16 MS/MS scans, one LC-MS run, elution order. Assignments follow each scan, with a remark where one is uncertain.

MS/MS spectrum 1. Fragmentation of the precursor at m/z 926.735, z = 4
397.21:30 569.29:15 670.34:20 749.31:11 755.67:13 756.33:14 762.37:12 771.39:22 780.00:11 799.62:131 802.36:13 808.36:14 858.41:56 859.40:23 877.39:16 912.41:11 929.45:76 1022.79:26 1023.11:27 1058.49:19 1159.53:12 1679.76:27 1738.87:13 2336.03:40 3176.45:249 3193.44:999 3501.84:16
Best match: no peptide assigned
Neutral mass: 3702.911 Da

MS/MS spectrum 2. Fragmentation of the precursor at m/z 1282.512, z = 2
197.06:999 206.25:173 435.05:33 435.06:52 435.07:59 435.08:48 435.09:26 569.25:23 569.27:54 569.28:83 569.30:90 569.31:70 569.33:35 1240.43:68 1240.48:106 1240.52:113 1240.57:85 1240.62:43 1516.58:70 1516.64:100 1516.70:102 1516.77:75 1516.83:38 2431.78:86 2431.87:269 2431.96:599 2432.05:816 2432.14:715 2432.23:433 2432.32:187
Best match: unknown
Neutral mass: 2563.009 Da

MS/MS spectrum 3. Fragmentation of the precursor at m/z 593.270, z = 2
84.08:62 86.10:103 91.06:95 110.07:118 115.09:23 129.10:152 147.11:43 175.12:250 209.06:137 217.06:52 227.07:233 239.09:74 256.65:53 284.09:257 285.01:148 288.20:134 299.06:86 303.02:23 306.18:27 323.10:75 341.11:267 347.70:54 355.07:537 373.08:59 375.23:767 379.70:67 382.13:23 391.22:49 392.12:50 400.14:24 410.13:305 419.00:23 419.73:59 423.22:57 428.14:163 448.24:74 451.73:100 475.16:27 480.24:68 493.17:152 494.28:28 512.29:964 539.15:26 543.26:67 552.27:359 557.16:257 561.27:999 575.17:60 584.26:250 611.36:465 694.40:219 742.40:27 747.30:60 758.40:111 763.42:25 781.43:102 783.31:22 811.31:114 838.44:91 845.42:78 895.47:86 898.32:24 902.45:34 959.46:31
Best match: no confident match
Neutral mass: 1184.525 Da

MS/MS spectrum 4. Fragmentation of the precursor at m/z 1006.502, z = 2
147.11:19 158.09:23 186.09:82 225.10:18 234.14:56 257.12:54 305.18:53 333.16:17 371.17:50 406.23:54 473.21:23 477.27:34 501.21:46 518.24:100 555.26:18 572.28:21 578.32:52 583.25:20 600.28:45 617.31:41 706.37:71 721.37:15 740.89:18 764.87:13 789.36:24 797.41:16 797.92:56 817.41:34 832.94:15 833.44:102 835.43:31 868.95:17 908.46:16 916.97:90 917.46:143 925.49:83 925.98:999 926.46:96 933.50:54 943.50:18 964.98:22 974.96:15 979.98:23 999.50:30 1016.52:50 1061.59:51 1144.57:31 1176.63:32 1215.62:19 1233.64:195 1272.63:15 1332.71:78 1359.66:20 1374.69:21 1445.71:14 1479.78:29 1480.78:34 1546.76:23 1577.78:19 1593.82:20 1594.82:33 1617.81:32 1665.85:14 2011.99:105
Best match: no reliable match
Neutral mass: 2010.989 Da

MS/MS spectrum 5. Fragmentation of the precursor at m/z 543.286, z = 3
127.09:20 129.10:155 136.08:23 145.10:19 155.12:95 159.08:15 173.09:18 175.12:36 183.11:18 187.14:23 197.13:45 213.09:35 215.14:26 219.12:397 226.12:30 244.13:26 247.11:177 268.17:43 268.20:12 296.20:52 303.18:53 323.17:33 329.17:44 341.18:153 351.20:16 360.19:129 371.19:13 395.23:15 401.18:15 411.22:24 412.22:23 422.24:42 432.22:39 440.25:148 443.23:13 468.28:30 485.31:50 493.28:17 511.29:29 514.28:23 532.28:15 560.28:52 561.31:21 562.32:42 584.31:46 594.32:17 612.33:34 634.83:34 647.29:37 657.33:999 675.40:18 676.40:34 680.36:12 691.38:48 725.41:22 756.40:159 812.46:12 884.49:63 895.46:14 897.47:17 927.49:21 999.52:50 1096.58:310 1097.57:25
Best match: no peptide assigned
Neutral mass: 1626.836 Da

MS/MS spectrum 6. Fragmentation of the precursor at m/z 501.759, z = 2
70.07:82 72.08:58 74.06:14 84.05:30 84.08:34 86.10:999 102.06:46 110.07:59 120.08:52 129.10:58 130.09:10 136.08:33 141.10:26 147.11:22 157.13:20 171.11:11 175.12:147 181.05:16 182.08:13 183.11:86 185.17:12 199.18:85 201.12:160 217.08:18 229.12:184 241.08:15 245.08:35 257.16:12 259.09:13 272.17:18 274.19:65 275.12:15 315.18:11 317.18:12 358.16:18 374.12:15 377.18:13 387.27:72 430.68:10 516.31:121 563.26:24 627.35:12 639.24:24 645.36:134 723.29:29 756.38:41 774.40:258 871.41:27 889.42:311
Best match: IDELLDER
Estimated probability: 0.50
Neutral mass: 1001.503 Da
Identified fragments: y(1) (175.12), y(5) (645.36), y(6) (774.40), y(7) (889.42), b(2) (229.12), b(3) (358.16), y(5)-H2O (627.35), y(6)-H2O (756.38), y(7)-H2O (871.41), a(2) (201.12), int. DE-CO (217.08), int. DE (245.08), immonium E-H2O (84.05), immonium L/I (86.10), immonium E (102.06)

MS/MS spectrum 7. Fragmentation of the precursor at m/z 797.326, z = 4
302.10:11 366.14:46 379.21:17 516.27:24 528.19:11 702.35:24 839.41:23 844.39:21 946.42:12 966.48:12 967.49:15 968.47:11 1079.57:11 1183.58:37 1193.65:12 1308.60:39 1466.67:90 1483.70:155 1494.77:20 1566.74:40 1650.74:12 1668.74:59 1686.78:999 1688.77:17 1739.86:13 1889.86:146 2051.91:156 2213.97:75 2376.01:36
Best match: unassigned
Neutral mass: 3185.275 Da

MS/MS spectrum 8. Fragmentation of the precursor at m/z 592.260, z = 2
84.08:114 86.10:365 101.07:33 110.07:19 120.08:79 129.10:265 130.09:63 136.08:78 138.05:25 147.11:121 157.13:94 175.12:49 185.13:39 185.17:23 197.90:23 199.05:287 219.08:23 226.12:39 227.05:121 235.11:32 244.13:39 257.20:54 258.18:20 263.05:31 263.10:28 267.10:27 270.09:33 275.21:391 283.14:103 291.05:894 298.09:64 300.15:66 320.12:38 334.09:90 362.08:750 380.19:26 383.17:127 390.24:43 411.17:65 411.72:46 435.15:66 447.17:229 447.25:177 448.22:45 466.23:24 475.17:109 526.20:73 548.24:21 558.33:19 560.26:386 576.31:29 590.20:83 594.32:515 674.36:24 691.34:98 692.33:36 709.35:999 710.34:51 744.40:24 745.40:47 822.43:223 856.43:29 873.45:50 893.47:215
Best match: no reliable match
Neutral mass: 1182.505 Da

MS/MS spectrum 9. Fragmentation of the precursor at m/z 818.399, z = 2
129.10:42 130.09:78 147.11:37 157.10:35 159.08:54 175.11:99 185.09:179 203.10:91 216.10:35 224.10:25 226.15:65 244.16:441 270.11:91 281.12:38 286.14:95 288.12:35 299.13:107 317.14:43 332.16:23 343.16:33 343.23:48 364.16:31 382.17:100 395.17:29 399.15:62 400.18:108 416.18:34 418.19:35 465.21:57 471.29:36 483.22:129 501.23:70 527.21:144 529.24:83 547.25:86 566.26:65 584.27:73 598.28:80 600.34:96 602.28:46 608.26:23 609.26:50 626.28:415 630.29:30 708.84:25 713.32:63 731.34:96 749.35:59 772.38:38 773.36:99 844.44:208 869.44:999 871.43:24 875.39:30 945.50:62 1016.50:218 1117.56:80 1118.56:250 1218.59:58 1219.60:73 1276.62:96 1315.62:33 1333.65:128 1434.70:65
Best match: unidentified
Neutral mass: 1634.783 Da

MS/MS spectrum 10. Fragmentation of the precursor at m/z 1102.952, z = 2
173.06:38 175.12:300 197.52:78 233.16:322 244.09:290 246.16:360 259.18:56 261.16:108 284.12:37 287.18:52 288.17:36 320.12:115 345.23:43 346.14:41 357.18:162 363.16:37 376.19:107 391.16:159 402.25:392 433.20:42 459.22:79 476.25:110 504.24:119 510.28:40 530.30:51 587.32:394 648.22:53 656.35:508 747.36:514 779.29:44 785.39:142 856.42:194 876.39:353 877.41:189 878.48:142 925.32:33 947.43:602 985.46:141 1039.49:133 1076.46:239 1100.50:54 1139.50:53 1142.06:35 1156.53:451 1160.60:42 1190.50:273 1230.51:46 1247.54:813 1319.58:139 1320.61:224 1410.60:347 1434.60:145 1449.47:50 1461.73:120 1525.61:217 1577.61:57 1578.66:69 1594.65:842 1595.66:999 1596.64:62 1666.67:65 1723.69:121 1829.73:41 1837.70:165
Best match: unidentified
Neutral mass: 2203.889 Da

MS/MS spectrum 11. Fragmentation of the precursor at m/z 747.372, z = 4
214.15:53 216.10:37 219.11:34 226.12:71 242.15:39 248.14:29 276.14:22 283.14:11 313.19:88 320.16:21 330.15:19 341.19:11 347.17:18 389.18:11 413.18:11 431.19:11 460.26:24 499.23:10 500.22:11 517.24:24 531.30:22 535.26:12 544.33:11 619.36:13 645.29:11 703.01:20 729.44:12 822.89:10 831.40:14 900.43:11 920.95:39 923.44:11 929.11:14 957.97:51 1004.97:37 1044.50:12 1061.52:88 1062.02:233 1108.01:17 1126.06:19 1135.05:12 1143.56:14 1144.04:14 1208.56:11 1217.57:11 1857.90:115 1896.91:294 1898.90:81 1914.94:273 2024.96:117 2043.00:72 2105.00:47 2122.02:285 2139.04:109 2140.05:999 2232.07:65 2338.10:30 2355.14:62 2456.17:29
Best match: unidentified
Neutral mass: 2985.459 Da

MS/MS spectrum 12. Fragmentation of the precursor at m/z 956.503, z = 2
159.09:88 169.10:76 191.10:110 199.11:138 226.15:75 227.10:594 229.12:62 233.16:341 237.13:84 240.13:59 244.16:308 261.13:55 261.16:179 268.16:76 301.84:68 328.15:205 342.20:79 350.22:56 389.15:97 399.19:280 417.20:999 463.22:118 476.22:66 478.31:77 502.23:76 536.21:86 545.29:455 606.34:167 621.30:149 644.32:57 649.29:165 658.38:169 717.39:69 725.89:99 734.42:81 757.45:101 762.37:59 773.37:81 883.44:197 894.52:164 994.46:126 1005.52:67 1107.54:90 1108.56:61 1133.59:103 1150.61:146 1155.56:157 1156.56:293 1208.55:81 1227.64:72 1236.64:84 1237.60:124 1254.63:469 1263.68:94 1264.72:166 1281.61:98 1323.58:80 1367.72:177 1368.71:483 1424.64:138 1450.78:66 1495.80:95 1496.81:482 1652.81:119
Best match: no peptide assigned
Neutral mass: 1910.991 Da

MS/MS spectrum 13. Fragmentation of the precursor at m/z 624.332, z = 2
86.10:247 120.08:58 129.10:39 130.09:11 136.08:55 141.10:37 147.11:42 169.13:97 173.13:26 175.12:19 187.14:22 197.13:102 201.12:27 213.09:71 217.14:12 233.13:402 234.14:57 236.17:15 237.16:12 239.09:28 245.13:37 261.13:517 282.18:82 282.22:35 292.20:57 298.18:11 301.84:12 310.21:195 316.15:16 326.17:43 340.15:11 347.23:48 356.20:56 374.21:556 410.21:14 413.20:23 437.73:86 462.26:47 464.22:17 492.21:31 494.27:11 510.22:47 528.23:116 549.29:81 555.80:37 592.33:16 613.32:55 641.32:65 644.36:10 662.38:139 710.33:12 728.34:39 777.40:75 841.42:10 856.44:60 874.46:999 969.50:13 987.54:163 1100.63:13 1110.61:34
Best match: not identified
Neutral mass: 1246.649 Da

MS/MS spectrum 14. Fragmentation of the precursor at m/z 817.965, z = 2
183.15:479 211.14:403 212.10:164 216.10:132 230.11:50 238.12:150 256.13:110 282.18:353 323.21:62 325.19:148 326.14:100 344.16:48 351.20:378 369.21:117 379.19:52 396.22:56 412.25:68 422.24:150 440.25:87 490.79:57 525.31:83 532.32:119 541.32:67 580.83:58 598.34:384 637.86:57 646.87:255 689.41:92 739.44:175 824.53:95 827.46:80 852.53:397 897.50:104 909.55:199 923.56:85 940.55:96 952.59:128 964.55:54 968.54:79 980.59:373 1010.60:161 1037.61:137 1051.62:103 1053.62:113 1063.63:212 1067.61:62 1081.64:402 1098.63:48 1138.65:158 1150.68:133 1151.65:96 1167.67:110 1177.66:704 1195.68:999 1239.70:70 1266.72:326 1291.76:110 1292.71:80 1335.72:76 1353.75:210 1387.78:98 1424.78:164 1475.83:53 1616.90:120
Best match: no reliable match
Neutral mass: 1633.915 Da

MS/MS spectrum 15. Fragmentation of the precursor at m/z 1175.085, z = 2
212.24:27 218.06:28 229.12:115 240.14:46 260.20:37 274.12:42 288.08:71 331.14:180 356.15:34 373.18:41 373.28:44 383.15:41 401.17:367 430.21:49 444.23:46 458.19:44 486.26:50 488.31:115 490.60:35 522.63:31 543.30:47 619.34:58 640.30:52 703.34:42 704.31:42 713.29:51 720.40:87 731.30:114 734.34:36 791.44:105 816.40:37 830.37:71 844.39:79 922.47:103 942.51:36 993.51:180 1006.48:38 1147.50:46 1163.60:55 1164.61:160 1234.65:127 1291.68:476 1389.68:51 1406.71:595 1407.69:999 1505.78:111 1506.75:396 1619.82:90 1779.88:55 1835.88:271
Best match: LDGDIGC[+57.0215]LVNGAGLAMATMDIIK at M+1
Estimated probability: 0.90
Mods: carbamidomethylation on C7
Neutral mass: 2348.155 Da (M+1 peak)
Identified fragments: y(2) (260.20), y(3) (373.28), y(4) (488.31), y(5) (619.34), y(6) (720.40), y(7) (791.44), y(8) (922.47), y(9) (993.51), y(11) (1163.60), y(12) (1234.65), y(13) (1291.68), b(2) (229.12), b(4) (401.17), b(7) (731.30), b(8) (844.39), b(4)-H2O (383.15), b(7)-H2O (713.29), a(8) (816.40), int. AMA (274.12), int. DGD (288.08), int. IGC[+57.0215] (331.14), int. GC[+57.0215]LV (430.21), int. IGC[+57.0215]L (444.23), y(11) M+1 (1164.61)

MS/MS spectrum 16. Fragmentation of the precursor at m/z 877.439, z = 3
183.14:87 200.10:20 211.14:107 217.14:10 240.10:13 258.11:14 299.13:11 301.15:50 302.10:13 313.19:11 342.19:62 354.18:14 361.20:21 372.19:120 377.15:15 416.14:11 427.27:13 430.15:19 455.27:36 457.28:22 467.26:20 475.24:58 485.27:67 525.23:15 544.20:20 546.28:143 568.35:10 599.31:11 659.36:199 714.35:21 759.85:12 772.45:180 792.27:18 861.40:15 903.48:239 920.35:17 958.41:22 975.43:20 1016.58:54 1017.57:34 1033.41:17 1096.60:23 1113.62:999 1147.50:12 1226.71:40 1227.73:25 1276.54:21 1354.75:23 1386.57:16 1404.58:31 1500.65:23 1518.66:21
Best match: TAQAINDFNNGEQLPLMILANWR at M+1
Estimated probability: 0.90
Mods: none
Neutral mass: 2629.295 Da (M+1 peak)
Identified fragments: y(2) (361.20), y(3) (475.24), y(4) (546.28), y(5) (659.36), y(6) (772.45), y(7) (903.48), y(8) (1016.58), y(9) (1113.62), y(10) (1226.71), y(11) (1354.75), b(3) (301.15), b(4) (372.19), b(5) (485.27), b(6) (599.31), b(7) (714.35), b(8) (861.40), y(9)-NH3 (1096.60), b(4)-H2O (354.18), b(5)-H2O (467.26), b(9)-NH3 (958.41), b(13)-NH3 (1386.57), a(5) (457.28), int. AQ (200.10), int. LP (211.14), int. EQ-H2O (240.10), int. EQ (258.11), int. QAI (313.19), int. PLM (342.19), int. NDF (377.15), int. LPLM (455.27), int. PLMIL (568.35)

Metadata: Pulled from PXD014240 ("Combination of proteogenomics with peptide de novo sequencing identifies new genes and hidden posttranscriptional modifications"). The material is from Sordaria macrospora. Experimental condition: strain: R19027 (wild type); genotype: wild type; genome: PRJNA391581; material: mycelium; time: 7 days; medium: BMM liquid medium; method: trypsin digestion, pH 8. The digesting enzyme was trypsin.